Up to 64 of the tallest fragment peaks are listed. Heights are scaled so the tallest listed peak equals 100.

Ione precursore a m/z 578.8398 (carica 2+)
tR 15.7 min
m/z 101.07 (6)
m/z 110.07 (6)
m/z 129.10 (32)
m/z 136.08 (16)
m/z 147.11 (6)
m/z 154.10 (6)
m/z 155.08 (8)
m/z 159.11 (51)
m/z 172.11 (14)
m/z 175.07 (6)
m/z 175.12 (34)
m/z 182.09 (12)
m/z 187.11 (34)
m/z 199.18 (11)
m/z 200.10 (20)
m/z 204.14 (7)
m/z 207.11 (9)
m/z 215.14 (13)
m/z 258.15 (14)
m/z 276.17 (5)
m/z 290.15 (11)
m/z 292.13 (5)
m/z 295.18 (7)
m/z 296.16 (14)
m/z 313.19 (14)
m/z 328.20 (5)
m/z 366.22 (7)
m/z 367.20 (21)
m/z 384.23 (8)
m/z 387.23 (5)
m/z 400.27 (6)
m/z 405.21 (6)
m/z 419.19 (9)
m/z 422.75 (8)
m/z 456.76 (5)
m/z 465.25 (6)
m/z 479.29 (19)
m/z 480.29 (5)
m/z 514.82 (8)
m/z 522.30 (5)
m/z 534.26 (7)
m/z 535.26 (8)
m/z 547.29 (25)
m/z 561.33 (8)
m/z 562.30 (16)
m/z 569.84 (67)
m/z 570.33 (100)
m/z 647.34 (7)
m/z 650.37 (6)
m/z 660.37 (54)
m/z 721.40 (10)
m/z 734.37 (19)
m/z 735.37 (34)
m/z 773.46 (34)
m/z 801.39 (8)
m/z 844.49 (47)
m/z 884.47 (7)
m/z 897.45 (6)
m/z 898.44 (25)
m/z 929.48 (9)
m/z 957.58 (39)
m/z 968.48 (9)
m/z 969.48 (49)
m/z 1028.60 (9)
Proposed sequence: QALAILKEDR
Posterior probability: 0.99
Mods: none
Molecular formula: C50H89N15O16
Observed mass: 1155.665 Da
Order taken from the database: none
Identified fragments:
175.12: y(1)
290.15: y(2)
419.19: y(3)
547.29: y(4)
660.37: y(5)
773.46: y(6)
387.23: y(6)++
844.49: y(7)
422.75: y(7)++
957.58: y(8)
479.29: y(8)++
514.82: y(9)++
200.10: b(2)
313.19: b(3)
384.23: b(4)
182.09: b(2)-H2O
295.18: b(3)-H2O
296.16: b(3)-NH3
366.22: b(4)-H2O
367.20: b(4)-NH3
480.29: b(5)-NH3
101.07: a(1)
172.11: a(2)
569.84: p-H2O++
570.33: p-NH3++
Apparently also in the isolation window: SVAYSIEETR/2 at m/z 577.79, with b(2) 187.11, b(3) 258.15, y(2) 276.17, y(3) 405.21, y(4) 534.26, y(5) 647.34, y(6) 734.37, y(8) 968.48

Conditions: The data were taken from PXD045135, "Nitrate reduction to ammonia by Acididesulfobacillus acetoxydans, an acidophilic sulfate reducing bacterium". Organism: Acididesulfobacillus acetoxydans. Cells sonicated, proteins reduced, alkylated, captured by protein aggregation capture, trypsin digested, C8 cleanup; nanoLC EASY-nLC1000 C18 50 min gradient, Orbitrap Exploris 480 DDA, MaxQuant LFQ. Sample details: strain: DSM 29876; material: cells; medium: anoxic basal medium with glycerol and yeast extract; time: mid-exponential phase; treatment: nitrate as electron acceptor (20 mM nitrate). Digestion enzyme: trypsin. Acquisition details: instrument Orbitrap Exploris 480, fragmentation HCD.